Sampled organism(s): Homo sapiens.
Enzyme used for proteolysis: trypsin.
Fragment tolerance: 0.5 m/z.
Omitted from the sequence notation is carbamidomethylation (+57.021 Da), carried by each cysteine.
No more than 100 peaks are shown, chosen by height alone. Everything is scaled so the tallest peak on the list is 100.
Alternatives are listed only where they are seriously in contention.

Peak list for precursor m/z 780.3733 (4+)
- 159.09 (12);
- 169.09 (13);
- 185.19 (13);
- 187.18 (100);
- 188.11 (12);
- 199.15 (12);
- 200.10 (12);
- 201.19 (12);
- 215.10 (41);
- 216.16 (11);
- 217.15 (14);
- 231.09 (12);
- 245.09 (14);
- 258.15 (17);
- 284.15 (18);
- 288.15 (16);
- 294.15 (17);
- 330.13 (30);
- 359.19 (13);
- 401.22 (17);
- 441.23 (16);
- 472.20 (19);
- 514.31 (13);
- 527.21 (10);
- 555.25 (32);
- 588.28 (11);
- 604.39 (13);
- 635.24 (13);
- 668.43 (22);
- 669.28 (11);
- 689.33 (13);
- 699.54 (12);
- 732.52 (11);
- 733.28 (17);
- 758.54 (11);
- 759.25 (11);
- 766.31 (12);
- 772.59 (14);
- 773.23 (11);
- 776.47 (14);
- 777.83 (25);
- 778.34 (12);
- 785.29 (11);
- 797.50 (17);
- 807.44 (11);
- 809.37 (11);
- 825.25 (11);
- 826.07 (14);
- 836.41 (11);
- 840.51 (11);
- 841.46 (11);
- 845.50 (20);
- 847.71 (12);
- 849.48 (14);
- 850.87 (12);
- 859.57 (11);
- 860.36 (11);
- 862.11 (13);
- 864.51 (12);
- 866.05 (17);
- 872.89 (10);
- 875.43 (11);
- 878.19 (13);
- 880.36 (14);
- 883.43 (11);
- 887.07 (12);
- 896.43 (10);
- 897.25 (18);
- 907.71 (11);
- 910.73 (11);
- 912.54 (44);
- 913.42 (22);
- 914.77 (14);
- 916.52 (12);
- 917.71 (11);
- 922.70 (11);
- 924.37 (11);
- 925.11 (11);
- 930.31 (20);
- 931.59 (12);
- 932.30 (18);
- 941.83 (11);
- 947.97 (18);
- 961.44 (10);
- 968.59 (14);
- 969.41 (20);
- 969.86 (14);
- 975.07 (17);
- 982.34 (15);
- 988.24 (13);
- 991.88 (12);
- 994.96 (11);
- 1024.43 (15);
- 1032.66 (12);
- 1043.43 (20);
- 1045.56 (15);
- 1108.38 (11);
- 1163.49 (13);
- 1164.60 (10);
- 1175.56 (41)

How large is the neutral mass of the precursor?
Using (m/z − 1.00728) × 4, the mass is 3117.464 Da.

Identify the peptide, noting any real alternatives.
DVDAAYMNKVELEAKVDALMDEINFM[Oxidation]K (very high)

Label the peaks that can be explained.
a2	187.18
b2	215.10
y2	294.15
b3	330.13
b4	401.22
y3	441.23
b5	472.20
y4	555.25
b6	635.24
y5	668.43
y5 M+1	669.28
b7	766.31
y6	797.50
b8	880.36
y7	912.54
y7 M+1	913.42
y8	1043.43

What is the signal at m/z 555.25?
The ion y4 gives the peak at m/z 555.25; it corresponds to the last 4 residues (NFMK), charge 1+.

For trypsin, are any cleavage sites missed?
Missed cleavages: 2; C-terminal to K9 and K15.

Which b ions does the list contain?
b2, b3, b4, b5, b6, b7 and b8.

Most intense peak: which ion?
The signal at m/z 187.18 is annotated a2: the first 2 residues (DV), charge 1+, minus CO.